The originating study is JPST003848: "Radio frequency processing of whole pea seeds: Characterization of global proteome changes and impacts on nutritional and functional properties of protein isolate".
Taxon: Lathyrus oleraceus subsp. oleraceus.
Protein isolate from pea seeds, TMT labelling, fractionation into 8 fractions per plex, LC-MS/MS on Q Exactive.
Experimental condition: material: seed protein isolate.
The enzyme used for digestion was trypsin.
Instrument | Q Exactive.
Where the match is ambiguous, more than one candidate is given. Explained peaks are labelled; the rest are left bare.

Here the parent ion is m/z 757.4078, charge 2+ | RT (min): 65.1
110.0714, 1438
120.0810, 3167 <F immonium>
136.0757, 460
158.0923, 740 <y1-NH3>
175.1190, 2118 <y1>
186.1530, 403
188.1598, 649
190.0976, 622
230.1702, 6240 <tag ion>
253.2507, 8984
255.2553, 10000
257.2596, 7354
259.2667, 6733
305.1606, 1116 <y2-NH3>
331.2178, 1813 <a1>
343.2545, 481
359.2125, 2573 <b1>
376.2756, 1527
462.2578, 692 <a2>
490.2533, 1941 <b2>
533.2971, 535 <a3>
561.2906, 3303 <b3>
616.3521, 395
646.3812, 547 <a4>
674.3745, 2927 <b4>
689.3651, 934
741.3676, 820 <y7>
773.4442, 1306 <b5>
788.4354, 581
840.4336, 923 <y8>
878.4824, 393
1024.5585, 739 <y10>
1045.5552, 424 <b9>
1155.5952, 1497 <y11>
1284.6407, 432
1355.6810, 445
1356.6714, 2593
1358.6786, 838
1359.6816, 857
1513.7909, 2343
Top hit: (+229.16)-EMAIVGGTGFFR (prob. 99%)
Mods: a TMT 6/10/11-plex tag on the N-terminus
Formula: C66[13C]4H109N16[15N]O18S
Calculated mass: 1512.7962 Da
Precursor mass error: +3.2 ppm
Organism: Pisum sativum
Order taken from the database: G6-G9